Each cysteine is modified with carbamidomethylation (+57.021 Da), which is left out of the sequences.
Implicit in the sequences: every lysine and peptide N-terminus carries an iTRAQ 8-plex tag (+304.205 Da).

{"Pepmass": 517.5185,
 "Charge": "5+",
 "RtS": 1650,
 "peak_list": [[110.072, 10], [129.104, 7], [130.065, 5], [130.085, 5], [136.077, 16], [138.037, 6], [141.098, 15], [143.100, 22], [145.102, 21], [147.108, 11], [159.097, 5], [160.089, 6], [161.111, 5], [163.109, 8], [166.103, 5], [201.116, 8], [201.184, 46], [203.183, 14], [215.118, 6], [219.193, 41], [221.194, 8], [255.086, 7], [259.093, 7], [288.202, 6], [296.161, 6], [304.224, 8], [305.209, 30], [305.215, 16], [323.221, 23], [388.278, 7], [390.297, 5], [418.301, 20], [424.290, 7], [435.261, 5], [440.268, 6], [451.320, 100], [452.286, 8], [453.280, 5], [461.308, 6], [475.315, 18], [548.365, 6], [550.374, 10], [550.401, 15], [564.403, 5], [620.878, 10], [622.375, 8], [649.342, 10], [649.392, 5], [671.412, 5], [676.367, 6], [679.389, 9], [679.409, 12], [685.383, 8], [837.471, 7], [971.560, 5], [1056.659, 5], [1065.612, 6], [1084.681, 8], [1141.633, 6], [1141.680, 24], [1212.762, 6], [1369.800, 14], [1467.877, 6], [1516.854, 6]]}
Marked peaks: y(1) +K at 451.320, b(1) +L at 418.301, b(2) +G at 475.315, b(3) +F at 622.375, b(4) +G at 679.409, b(9) at 1467.877, y(6)-NH3++ at 453.280, a(1) at 390.297, int. PPT at 296.161, cleaved tag at 305.215
Leading candidate: LGFGLGADKPPTSALVK (prob. 90%)
Modified residues: only the fixed ones; Mass error: -0.1 ppm; Share of listed intensity explained: 26%; Bonds covered: 6 of 16; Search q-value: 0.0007; Observed mass: 2582.556 Da

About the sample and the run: The sample was sourced from Arachis hypogaea. The sample: run type: fraction series; material: shell; extract: high-pH reversed-phase peptide fraction; itraq channels: mixed treatment conditions. Protein cleavage by trypsin. The data come from TripleTOF 5600.